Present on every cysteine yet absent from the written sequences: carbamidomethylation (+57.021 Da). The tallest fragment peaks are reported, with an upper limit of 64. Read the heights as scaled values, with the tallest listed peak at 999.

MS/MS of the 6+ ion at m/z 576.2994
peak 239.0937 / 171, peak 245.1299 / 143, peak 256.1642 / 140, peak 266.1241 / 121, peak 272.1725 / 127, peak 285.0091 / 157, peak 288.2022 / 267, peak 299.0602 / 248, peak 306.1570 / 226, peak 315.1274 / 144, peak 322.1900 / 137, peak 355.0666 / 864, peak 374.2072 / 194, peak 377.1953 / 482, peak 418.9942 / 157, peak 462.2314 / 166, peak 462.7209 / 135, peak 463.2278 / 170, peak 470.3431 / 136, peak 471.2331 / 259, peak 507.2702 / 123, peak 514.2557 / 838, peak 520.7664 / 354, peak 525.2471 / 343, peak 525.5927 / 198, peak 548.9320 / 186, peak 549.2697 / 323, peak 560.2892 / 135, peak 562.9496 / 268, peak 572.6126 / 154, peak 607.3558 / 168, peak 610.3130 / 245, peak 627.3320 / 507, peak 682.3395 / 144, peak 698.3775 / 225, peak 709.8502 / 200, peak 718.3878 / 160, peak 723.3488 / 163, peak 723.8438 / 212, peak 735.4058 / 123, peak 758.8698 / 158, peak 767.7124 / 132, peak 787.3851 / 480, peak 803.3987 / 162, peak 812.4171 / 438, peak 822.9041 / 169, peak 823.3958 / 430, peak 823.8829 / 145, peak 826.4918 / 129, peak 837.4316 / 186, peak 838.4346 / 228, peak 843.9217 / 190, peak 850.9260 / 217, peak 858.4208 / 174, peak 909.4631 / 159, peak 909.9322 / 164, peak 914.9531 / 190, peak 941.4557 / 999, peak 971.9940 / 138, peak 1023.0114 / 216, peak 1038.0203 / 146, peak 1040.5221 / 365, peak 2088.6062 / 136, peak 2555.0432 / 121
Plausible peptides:
1. IAAPTRPISADTTHMHQLMLNLVENALHAMR: 0.90
Elemental formula: C148H246N46O43S3; Calculated mass: 3451.7639 Da; Precursor error: -3.2 ppm; Intensity explained: 43%; Cleavages seen: 12 of 30; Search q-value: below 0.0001; Protein's organism: Nitrospira moscoviensis; Residues the ladder does not order: I1-A3, P4-D11, T12-H16, L18-L22, M30-R31
Labelled peaks:
ion	m/z
y8	941.4557
y4	514.2557
y5	627.3320
y3	377.1953
y20 3+	787.3851
y7	812.4171
y9	1040.5221
y9 2+	520.7664
y8 2+	471.2331
b17 3+	610.3130
y2	306.1570
y6	698.3775
b16 2+	850.9260
b17 2+	914.9531
y8-H2O 2+	462.2314
internal-ENA	315.1274
internal-LM	245.1299
b3	256.1642
y8-NH3 2+	462.7209
internal-HQ	266.1241

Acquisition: Sample organism: Nitrospira moscoviensis. Conditions of this sample: run type: fraction series; strain: M-1; genome: NZ_CP011801.1; material: cells; medium: NOB mineral salts medium with nitrite; setting: membrane bioreactor, steady state; extract: soluble protein fraction, high pH reversed-phase fractionated; fraction: high pH fraction 8. Digestion enzyme: trypsin. The experiment used Q Exactive as its mass spectrometer.